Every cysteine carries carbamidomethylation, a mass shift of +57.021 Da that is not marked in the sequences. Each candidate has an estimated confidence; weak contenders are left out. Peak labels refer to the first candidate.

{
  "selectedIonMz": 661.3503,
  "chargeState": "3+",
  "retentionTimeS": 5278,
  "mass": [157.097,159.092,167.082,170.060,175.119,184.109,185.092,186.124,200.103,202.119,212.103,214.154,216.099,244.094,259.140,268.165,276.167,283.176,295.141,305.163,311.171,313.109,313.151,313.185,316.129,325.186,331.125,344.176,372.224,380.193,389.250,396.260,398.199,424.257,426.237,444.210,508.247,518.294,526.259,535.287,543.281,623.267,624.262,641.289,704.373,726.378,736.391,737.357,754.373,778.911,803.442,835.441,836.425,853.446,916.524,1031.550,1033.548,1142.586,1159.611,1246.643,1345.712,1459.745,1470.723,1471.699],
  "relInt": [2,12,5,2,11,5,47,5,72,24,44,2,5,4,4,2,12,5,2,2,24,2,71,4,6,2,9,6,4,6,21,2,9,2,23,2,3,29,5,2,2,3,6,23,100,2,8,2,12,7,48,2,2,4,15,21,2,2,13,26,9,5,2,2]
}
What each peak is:
y1 175.12
y2 276.17
y3 389.25
y4 518.29
y5 704.37
y6 803.44
y7 916.52
y8 1031.55
y9 1159.61
y10 1246.64
y11 1345.71
y12 1459.75
y13²⁺ 778.91
b2 185.09
b3 313.15
b4 426.24
y2-NH3 259.14
y3-NH3 372.22
y3-H2O²⁺ 186.12
y5-NH3²⁺ 344.18
y9-NH3 1142.59
b2-H2O 167.08
b3-H2O 295.14
a2 157.10
internal PN-CO 184.11
internal AQ 200.10
internal PN 212.10
internal SQ 216.10
internal QD 244.09
internal PNV 311.17
internal AQL 313.19
internal WE 316.13
internal LPN 325.19
internal SQD 331.13
internal LPNV 424.26
internal SQDL 444.21
internal PNVSQ 526.26
internal PNVSQD 641.29
imm(W) 159.09
Proposed peptide: (ac)-AAQLPNVSQDLVWELTR
How sure: high, 99%
Mods: acetylation on the N-terminus
Error: +1.1 ppm
Explained intensity: 87%
Bonds covered: 15 of 16
Source protein: Ribosomal eL28/Mak16 domain-containing protein (BJF96_g4611, A0A2J8DQP3)
Location: 2-18
Neutral mass: 1981.029 Da
Order not fixed by the main ion series: A1-A2

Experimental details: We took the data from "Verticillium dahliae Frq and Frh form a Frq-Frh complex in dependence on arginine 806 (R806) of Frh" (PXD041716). The sample was sourced from Verticillium dahliae JR2. Sample details: strain: JR2; material: mycelium; medium: simulated xylem medium (liquid); time: 2 days. The proteins had been digested by trypsin. Recorded with HCD fragmentation (instrument: Q Exactive HF).